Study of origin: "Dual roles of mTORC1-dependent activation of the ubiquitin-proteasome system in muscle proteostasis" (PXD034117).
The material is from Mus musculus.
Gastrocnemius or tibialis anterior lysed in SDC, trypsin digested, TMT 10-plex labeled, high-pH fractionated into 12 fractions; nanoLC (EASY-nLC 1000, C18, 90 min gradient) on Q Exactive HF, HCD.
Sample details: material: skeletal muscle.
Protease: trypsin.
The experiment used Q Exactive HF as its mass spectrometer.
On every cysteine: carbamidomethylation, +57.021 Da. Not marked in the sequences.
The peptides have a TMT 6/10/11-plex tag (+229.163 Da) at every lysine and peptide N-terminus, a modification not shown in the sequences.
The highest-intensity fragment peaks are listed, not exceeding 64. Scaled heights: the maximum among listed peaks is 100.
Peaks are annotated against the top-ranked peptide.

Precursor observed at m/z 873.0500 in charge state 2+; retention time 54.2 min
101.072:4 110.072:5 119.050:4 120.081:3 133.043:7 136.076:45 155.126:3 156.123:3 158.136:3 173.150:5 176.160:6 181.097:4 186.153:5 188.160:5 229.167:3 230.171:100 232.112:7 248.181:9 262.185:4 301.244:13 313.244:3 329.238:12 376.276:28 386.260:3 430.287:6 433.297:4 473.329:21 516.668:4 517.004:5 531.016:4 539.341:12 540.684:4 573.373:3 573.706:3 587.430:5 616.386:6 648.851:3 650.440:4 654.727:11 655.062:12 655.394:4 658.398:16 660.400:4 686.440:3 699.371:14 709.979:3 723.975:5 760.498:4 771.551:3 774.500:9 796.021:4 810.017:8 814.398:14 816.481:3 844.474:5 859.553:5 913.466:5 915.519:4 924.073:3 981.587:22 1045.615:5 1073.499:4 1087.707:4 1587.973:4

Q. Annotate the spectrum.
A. {"376.276": "y1 +K", "473.329": "y2 +P", "1087.707": "y5 +WAK", "329.238": "b1 +V", "430.287": "b2 +T", "658.398": "b4 +LD", "844.474": "b5 +W", "915.519": "b6 +A", "301.244": "a1", "816.481": "a5", "230.171": "cleaved tag"}

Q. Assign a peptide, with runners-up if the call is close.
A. VTLDWAKPK - 99%

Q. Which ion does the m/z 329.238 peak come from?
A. The signal at m/z 329.238 corresponds to b1, namely the first residue (V), charge 1+.

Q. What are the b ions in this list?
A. b1, b2, b4, b5 and b6.

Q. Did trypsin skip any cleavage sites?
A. No missed cleavages.

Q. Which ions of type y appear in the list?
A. y1, y2 and y5.